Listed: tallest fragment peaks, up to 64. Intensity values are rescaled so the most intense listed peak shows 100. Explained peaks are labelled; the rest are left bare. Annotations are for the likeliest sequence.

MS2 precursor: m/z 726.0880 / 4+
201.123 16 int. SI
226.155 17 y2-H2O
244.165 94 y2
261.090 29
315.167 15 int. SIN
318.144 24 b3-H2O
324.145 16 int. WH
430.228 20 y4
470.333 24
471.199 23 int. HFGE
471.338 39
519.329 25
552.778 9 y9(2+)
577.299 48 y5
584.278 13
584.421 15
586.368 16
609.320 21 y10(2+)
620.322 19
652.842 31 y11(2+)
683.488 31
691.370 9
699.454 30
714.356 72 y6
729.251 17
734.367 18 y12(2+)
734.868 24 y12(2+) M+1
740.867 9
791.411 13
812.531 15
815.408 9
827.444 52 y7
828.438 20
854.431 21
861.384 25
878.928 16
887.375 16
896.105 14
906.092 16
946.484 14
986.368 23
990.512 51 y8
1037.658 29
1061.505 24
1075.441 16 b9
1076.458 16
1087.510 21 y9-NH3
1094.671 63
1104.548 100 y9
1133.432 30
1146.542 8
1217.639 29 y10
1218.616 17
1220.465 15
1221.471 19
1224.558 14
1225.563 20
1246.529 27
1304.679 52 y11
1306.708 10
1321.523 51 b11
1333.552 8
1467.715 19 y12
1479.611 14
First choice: TSFAWHTEDMDLYSINYLHFGEPK (near certain)
Modified residues: none | Molecular formula: C134H185N31O40S | Calculated mass: 2900.3116 Da | Taxon: Homo sapiens | Order taken from the database: T1-D9, M10-D11, G21-E22, P23-K24

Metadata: Sampled organism(s): Homo sapiens. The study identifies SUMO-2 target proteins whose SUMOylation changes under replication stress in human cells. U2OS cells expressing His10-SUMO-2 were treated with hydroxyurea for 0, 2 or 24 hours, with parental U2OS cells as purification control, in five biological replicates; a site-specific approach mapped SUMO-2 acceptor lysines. Recorded for this sample: strain: U2OS; treatment: hydroxyurea; time: 24 h; extract: His10-SUMO-2 conjugate purification (denaturing). Digested with trypsin. Fragmentation mode: HCD.